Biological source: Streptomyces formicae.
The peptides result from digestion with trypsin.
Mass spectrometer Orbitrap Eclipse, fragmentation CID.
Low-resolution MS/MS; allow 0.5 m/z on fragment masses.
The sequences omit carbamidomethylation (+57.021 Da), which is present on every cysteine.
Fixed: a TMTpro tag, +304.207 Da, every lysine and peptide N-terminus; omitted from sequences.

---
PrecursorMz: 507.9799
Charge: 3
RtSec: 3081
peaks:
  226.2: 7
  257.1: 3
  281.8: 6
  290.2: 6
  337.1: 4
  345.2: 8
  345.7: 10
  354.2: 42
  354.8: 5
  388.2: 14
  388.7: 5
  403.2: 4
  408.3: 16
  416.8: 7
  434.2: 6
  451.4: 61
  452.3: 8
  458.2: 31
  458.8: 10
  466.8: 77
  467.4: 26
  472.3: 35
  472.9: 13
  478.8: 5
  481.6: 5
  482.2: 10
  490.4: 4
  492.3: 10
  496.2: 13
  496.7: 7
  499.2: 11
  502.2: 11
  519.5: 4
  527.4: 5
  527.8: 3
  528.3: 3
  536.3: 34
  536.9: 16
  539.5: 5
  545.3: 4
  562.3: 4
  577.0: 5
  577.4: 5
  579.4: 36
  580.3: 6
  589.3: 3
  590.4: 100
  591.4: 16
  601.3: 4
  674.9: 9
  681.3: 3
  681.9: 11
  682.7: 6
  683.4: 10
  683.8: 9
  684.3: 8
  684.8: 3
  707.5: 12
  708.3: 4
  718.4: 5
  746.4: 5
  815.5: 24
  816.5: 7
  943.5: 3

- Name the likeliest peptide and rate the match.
  LTAPQQQK (secure, 99%)

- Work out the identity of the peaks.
  - y1, 451.4
- y1++, 226.2
- y2, 579.4
- y2++, 290.2
- y3, 707.5
- y3++, 354.2
- y5++, 466.8
- b2, 519.5
- b3, 590.4
- b5, 815.5
- b5++, 408.3
- b6, 943.5
- b6++, 472.3
- b7++, 536.3
- y1 isotope, 452.3
- y2 isotope, 580.3
- b3 isotope, 591.4
- y3 isotope, 708.3
- b5 isotope, 816.5

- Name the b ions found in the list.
  b2, b3, b5, b6 and b7.